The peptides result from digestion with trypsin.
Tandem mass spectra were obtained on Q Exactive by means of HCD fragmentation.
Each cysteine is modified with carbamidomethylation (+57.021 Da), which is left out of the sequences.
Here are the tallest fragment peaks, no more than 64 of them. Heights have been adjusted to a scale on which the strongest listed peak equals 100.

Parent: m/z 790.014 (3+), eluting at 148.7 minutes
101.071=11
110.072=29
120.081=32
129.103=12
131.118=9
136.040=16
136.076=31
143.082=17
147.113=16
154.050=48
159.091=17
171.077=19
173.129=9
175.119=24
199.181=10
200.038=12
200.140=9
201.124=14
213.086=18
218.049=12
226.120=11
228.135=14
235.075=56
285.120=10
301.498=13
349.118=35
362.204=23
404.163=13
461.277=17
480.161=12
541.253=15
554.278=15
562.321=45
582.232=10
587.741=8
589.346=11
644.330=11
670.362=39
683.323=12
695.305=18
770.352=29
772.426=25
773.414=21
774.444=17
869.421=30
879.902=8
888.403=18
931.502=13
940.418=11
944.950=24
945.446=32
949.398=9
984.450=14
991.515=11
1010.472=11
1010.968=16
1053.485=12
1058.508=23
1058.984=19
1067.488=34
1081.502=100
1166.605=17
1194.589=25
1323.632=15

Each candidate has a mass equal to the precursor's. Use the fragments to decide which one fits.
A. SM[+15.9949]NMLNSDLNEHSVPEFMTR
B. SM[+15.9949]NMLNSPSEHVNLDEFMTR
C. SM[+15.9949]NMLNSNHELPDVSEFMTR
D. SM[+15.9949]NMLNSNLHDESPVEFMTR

Answer: C

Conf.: 99%
Peak assignments:
175.12	y1
554.28	y4
683.32	y5
770.35	y6
869.42	y7
984.45	y8
1081.50	y9
541.25	y9^2+
1194.59	y10
1323.63	y11
888.40	y15^2+
944.95	y16^2+
1010.47	y17^2+
1067.49	y18^2+
235.08	b2
349.12	b3
480.16	b4
587.74	b10^2+
879.90	y15-NH3^2+
1058.98	y18-NH3^2+
171.08	b2-CH4SO
285.12	b3-CH4SO
200.14	internal LN-CO
213.09	internal PD
228.14	internal LN
110.07	imm. H
120.08	imm. F
945.45	y16^2+ M+1
1010.97	y17^2+ M+1